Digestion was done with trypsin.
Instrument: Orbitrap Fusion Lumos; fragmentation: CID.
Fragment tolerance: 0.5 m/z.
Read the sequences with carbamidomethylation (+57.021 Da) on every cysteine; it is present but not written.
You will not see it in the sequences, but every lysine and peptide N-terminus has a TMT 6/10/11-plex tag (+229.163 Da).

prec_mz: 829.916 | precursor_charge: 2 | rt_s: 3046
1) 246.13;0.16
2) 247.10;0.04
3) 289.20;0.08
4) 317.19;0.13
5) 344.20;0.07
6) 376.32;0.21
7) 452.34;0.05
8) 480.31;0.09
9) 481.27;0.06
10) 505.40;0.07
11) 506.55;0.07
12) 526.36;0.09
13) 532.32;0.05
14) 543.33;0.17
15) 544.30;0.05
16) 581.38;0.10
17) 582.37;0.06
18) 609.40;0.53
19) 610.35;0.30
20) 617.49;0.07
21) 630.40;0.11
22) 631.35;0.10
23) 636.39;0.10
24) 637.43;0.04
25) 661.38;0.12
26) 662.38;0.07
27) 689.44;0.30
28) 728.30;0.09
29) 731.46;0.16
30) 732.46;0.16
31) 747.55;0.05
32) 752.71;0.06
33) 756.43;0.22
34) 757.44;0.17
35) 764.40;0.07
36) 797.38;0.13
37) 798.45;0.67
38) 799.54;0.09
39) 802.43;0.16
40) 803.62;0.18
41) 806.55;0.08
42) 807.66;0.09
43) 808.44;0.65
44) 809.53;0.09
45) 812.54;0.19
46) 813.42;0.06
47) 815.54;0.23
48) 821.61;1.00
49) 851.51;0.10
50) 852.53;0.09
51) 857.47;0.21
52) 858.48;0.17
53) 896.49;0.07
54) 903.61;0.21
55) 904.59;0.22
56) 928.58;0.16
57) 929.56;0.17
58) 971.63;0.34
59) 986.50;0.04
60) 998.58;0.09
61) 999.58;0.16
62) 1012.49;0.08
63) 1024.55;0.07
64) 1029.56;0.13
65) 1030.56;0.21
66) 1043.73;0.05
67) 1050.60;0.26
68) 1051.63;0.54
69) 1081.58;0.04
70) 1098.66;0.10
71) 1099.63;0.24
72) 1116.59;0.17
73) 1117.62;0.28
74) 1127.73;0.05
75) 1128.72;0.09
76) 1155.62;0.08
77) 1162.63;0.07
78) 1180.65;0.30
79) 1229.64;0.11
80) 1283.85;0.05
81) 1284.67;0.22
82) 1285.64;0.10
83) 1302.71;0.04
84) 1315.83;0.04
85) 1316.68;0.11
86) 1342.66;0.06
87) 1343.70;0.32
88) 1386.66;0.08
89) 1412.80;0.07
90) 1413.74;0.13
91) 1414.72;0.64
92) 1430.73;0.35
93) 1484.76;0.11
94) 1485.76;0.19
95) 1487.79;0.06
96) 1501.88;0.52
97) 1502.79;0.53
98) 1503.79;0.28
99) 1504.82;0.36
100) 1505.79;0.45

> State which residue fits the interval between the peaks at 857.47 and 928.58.
Gap of 71.11 observed, consistent with residue mass 71.04 for alanine (A).

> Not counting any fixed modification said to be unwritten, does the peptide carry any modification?
Nope.

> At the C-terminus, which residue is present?
Arginine, R.

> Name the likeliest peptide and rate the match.
  SYEFTATSPAEAR (high)

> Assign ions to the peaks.
y2 +AR 246.13 | y5 +PAE 543.33 | y6 +S 630.40 | y7 +T 731.46 | y8 +A 802.43 | y9 +T 903.61 | y10 +F 1050.60 | y12 +YE 1342.66 | b1 +S 317.19 | b2 +Y 480.31 | b3 +E 609.40 | b4 +F 756.43 | b5 +T 857.47 | b6 +A 928.58 | b7 +T 1029.56 | b8 +S 1116.59 | b10 +PA 1284.67 | b11 +E 1413.74 | b12 +A 1484.76 | y11-NH3 1162.63 | b8-H2O 1098.66 | a1 289.20 | a3 581.38 | a4 728.30 | y5 isotope 544.30 | b10 isotope 1285.64

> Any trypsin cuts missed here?
Zero.